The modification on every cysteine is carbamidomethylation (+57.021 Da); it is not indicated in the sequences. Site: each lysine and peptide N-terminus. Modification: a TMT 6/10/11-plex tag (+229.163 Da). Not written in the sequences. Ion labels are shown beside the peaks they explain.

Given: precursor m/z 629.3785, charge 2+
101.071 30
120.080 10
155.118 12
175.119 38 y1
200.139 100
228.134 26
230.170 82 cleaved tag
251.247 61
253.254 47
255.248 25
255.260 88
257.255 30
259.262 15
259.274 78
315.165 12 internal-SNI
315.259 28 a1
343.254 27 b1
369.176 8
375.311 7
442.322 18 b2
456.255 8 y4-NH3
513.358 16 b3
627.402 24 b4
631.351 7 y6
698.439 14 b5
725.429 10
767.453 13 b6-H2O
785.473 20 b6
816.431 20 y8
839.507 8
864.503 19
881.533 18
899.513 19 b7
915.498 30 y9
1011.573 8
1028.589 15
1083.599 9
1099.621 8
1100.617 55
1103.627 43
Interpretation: IVANASNIAR
Certainty: near certain
Mods: only the fixed ones | Formula: C51[13C]4H97N16[15N]O16 | Precursor mass error: +1.6 ppm | Intensity explained: 34% | Bond coverage: 8 of 9 | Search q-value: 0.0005 | Stretches of unproven order: I8-A9

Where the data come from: The sample comes from Mytilus galloprovincialis. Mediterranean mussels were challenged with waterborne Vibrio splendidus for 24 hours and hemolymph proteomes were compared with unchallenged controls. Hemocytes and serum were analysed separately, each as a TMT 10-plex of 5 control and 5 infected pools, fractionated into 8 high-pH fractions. Hemolymph pools centrifuged into hemocytes and serum; urea/thiourea/CHAPS lysis, acetone precipitation, TCEP/IAA, trypsin digestion; TMT-10plex labelling (5 control, 5 infected), high-pH reversed-phase fractionation into 8 fractions; nanoLC-MS/MS on LTQ-Orbitrap Elite. Sample conditions: run type: fraction series; material: hemocytes; tmt mix: 5 control and 5 Vibrio splendidus infected pools; fraction: high pH fraction 6. Digestion of the proteins employed trypsin. Instrument used: LTQ Orbitrap Elite.